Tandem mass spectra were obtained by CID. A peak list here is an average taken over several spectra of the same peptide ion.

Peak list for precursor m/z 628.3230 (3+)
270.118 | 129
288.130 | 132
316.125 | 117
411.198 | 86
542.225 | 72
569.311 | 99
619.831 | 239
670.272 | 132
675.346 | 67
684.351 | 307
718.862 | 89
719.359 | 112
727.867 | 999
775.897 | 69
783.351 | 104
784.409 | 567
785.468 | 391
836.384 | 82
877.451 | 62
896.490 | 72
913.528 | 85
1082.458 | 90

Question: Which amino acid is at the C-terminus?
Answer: Lysine, written K.

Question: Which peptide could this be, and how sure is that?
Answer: EWLSETSHQPTVDIIK [0.99]

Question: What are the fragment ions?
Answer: a2 (288.130) | b2 (316.125) | b3-H2O (411.198) | y10(2+) (569.311) | y11(2+) (619.831) | y12-H2O(2+) (675.346) | y12(2+) (684.351) | y13-H2O(2+) (718.862) | y13-NH3(2+) (719.359) | y13(2+) (727.867) | y14-NH3(2+) (775.897) | y14(2+) (784.409) | y7 (785.468) | y15(2+) (877.451) | y8-NH3 (896.490) | y8 (913.528)

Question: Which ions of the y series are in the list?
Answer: y7, y8, y10, y11, y12, y13, y14 and y15.

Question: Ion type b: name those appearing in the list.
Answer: b2.

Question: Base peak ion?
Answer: m/z: 727.867 | Ion: y13(2+) | Description: the last 13 residues (SETSHQPTVDIIK), charge 2+

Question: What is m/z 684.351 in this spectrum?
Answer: That's y12(2+) at m/z 684.351, in other words the last 12 residues (ETSHQPTVDIIK), charge 2+.